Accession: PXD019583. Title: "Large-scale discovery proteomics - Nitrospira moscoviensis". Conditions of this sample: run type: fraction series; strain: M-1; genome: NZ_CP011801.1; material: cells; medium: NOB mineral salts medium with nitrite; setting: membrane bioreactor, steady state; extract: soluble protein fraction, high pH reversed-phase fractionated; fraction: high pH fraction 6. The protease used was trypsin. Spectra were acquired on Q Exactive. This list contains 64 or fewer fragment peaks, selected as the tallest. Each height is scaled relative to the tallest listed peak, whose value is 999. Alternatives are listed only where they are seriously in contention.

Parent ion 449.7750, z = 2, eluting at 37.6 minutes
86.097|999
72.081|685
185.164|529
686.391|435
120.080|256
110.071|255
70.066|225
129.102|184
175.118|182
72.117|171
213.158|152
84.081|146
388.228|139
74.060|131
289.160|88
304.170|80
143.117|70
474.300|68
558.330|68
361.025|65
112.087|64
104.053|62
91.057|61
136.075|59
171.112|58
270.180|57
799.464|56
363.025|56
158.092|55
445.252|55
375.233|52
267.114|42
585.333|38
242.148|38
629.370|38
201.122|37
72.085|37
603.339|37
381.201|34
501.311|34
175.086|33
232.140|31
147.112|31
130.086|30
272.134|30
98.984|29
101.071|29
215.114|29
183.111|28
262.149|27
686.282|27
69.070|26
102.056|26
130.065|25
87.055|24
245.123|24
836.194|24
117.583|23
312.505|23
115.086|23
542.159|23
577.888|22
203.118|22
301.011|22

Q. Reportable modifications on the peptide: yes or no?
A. No reportable modification.

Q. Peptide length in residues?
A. Its length is 9 residues.

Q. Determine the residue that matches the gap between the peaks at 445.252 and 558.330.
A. The gap is 113.078, which matches leucine or isoleucine (L/I), residue mass 113.084.

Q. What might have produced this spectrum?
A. VLGALNVGR
Probability correct: 99%

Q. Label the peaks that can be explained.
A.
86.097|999 imm(L/I)
72.081|685 imm(V)
185.164|529 a2+
686.391|435 y7+
120.080|256 ?
110.071|255 ?
70.066|225 ?
129.102|184 ?
175.118|182 y1+
72.117|171 ?
213.158|152 b2+
84.081|146 ?
388.228|139 ?
74.060|131 ?
289.160|88 ?
304.170|80 ?
143.117|70 int LG-CO
474.300|68 ?
558.330|68 y5+
361.025|65 ?
112.087|64 imm(R-NH3)
104.053|62 ?
91.057|61 ?
136.075|59 ?
171.112|58 int LG
270.180|57 b3+
799.464|56 y8+
363.025|56 ?
158.092|55 y1-NH3+
445.252|55 y4+
375.233|52 ?
267.114|42 ?
585.333|38 ?
242.148|38 int LGA
629.370|38 y6+
201.122|37 ?
72.085|37 ?
603.339|37 ?
381.201|34 ?
501.311|34 ?
175.086|33 ?
232.140|31 y2+
147.112|31 ?
130.086|30 ?
272.134|30 ?
98.984|29 ?
101.071|29 ?
215.114|29 y2-NH3+
183.111|28 ?
262.149|27 ?
686.282|27 ?
69.070|26 ?
102.056|26 ?
130.065|25 ?
87.055|24 imm(N)
245.123|24 ?
836.194|24 ?
117.583|23 ?
312.505|23 ?
115.086|23 ?
542.159|23 ?
577.888|22 ?
203.118|22 ?
301.011|22 ?

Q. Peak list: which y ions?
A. y1, y2, y4, y5, y6, y7 and y8.

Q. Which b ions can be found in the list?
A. b2 and b3.

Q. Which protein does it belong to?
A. HyfR-type DNA-binding transcriptional activator (Modular protein) (NITMOv2_0435, A0A0K2G7B6), residues 494 to 502.